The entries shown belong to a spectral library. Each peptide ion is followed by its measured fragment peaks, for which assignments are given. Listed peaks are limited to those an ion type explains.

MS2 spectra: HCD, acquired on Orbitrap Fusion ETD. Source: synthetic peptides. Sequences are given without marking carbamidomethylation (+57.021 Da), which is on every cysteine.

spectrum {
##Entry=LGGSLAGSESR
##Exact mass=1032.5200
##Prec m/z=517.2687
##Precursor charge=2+
102.055,2% imm(E)
143.118,5% a2
157.134,3% int LA-CO
171.113,17% b2
173.128,3% int SL-CO
175.119,4% y1
185.128,5% int LA
201.124,4% int SL
202.082,4% int GGS
228.134,12% b3
240.135,7% int GSL-H2O
258.144,2% int GSL
262.150,13% y2
287.172,10% a4
297.155,18% b4-H2O
315.166,18% b4
329.183,2% int GSLA
360.187,2% y7++
391.191,5% y3
400.258,14% a5
410.242,6% b5-H2O
423.211,3% y9-H2O++
428.249,6% b5
471.295,3% a6
478.227,8% y4
481.274,5% b6-H2O
499.284,2% b6
535.247,81% y5
606.283,100% y6
702.345,2% y7-NH3
719.367,33% y7
806.400,13% y8
863.422,26% y9
902.427,5% y10-H2O
920.442,57% y10
}
Match probability: 0.99

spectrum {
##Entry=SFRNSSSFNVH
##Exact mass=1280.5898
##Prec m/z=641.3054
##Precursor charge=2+
110.071,34% imm(H)
120.081,13% imm(F)
156.077,100% y1
207.113,7% a2
235.109,2% b2
237.133,2% y2-H2O
255.145,15% y2
262.119,1% int FN
369.188,3% y3
391.210,2% b3
514.235,8% b9++
514.730,3% b9++ isotope
563.767,7% b10++
603.284,2% y5
632.298,13% p-H2O++
632.788,19% p-NH3++
679.320,3% b6
690.313,2% y6
766.342,6% b7
885.413,6% a8
913.416,12% b8
999.470,5% a9
1027.459,48% b9
1098.532,58% a10
1126.527,52% b10
}
Match probability: 0.99

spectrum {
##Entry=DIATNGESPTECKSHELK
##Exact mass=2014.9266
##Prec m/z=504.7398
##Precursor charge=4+
102.055,8% imm(E)
110.071,5% imm(H)
129.102,13% y1-H2O
130.086,3% y1-NH3
145.097,11% int AT-CO
147.113,8% y1
155.082,3% int AT-H2O
159.076,3% int GE-CO
171.112,3% int PT-CO
172.072,2% int NG
173.092,10% int AT
187.071,4% int GE
199.107,2% int PT
201.123,100% a2
216.098,4% int TN
229.118,23% b2
260.197,13% y2
300.156,6% b3
301.115,3% int NGE
328.151,2% int PTE
389.242,2% y3
401.203,3% b4
410.205,21% y10+++
439.213,5% y11+++
451.230,4% y7++
506.746,2% y8-H2O++
515.753,2% y8++
557.266,3% y9-H2O++
557.770,4% y9-H2O++ isotope
566.278,12% y9++
572.270,6% b6
605.794,7% y10-H2O++
613.330,7% y5
614.803,62% y10++
649.315,9% y11-H2O++
658.318,42% y11++
713.831,4% y12-H2O++
722.845,4% y12++
742.347,4% y13-H2O++
742.843,5% y13-NH3++
751.351,20% y13++
799.374,4% y14-H2O++
799.863,14% y14-NH3++
808.372,23% y14++
850.389,5% y15-NH3++
901.458,6% y7
902.450,2% y7 isotope
1030.505,4% y8
1131.542,3% y9
1228.599,3% y10
}
Match probability: 0.99